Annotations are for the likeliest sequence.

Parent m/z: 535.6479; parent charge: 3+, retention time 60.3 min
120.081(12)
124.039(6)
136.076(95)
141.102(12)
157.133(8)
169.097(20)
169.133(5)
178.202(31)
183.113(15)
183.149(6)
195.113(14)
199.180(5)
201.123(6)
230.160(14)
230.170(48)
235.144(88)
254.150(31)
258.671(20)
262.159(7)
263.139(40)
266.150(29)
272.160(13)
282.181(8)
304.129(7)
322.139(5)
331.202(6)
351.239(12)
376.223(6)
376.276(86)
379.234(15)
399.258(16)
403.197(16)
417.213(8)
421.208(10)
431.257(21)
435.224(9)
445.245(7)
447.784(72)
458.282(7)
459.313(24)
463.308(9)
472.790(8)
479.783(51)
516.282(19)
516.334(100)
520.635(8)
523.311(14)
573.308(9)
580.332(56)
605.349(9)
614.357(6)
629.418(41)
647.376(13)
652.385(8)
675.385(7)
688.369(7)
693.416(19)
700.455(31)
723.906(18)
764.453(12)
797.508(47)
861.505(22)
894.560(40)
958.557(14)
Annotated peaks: 136.076 (imm(Y)) | 141.102 (internal PA-CO) | 169.097 (internal PA) | 183.113 (internal IS-H2O) | 195.113 (internal PP) | 201.123 (internal IS) | 230.160 (y2-CH4SO++) | 230.170 (whole tag) | 235.144 (a2) | 254.150 (internal ISA-H2O) | 262.159 (y2++) | 263.139 (b2) | 266.150 (internal PPA) | 272.160 (internal ISA) | 282.181 (internal AIP) | 376.223 (b3) | 376.276 (y1) | 379.234 (internal AIPP) | 399.258 (y6-CH4SO++) | 431.257 (y6++) | 445.245 (b4-H2O) | 447.784 (y7-CH4SO++) | 459.313 (y2-CH4SO) | 479.783 (y7++) | 516.282 (b5-H2O) | 516.334 (y3-CH4SO) | 523.311 (y2) | 580.332 (y3) | 629.418 (y4-CH4SO) | 647.376 (b6) | 693.416 (y4) | 700.455 (y5-CH4SO) | 764.453 (y5) | 797.508 (y6-CH4SO) | 861.505 (y6) | 894.560 (y7-CH4SO) | 958.557 (y7)
Proposed peptide: YVISAIPPALGM[Oxidation]K[TMT6plex], probability 99%
Calculated monoisotopic mass: 1603.9210 Da | Explained intensity: 82% | Cleavages seen: 9 of 12 | Taxon: Mus musculus | Stretches of unproven order: Y1-V2, S4-I6

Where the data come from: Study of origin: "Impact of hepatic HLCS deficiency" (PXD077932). The sample was obtained from Mus musculus. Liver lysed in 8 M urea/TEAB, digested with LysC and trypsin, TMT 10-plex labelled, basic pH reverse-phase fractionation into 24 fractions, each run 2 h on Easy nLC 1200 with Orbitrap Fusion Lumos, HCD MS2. Experimental condition: run type: fraction series; material: liver; genotype: Hlcs floxed; time: 24 h fasted; tmt mix: eGFP-injected control and iCre-injected Hlcs liver knockout; fraction: 7. Digest: trypsin. Which instrument and fragmentation? Orbitrap Fusion Lumos and HCD.